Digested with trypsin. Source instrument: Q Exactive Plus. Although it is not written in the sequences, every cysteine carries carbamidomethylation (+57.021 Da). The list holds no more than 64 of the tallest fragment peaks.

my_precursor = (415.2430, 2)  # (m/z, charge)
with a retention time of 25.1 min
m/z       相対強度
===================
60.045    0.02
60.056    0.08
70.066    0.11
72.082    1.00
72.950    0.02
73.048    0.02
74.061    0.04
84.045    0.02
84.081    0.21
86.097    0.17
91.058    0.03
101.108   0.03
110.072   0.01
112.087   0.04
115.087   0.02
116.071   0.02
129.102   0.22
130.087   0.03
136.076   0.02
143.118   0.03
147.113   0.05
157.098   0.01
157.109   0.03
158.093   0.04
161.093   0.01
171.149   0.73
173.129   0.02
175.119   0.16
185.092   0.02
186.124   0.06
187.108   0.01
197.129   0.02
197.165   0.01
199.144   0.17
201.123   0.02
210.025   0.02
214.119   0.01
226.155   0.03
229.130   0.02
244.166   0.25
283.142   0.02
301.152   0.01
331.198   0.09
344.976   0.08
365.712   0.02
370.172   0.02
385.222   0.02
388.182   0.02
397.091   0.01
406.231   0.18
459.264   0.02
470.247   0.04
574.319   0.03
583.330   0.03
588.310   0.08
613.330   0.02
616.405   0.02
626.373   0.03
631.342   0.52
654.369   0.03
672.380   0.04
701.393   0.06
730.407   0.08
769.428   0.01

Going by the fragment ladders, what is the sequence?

The precursor, m/z 415.2430 with charge state 2+, has neutral mass 828.471 Da.

For the y series, read from the C-terminus and start from water plus a proton (19.018):
y1 147.113: +128.095 = K
y2 244.166: +97.053 = P
y3 331.198: +87.032 = S
y? 574.319: +243.121 = a gap consistent with D + K, or R + S
y? 631.342: +57.023 = G
y? 730.407: +99.065 = V
Beyond the last y ion, up to the whole peptide (MH+): 99.07 = V

These singly charged ions give only part of the sequence: VVG<gap 243.121>SPK.

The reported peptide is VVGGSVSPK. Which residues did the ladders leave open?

243.121 Da is GSV, whose residues add up to 243.122.
Total: 828.471 Da calculated, 828.471 Da from the precursor.

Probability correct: 99%
Peak labels:
- imm(S), 60.045
- imm(P), 70.066
- imm(V), 72.082
- imm(K-NH3), 84.081
- imm(K), 101.108
- y1-H2O, 129.102
- y1-NH3, 130.087
- y1, 147.113
- VG internal, 157.098
- a2, 171.149
- SP internal, 185.092
- SV internal, 187.108
- b2, 199.144
- VGG internal, 214.119
- y2-H2O, 226.155
- y2, 244.166
- VGGS internal, 301.152
- y3, 331.198
- y8++, 365.712
- y6, 574.319
- y7-H2O, 613.330
- y7, 631.342
- y8, 730.407